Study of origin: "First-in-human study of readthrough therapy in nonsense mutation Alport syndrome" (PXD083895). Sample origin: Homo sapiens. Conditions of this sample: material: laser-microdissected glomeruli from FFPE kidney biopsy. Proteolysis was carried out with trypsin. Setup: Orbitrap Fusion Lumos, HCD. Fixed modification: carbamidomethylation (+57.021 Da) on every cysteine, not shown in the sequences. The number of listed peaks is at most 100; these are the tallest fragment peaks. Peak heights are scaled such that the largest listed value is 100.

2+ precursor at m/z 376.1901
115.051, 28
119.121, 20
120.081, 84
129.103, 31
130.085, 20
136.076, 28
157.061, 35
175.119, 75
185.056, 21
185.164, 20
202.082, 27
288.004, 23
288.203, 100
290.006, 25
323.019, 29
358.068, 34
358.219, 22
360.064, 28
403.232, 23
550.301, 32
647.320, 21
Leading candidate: GGSFDLR
Confidence: firm, 98%
Other contenders: none in contention
Mods: none; Mass error: -0.5 ppm; Explained intensity: 51%; Bonds covered: 5 of 6; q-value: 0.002; Measured neutral mass: 750.366 Da; Specificity: one end was not made by the enzyme
Peak assignments: b(2)+ 115.05, immonium F 120.08, y(1)+ 175.12, b(3)+ 202.08, y(2)+ 288.20, y(3)+ 403.23, y(4)+ 550.30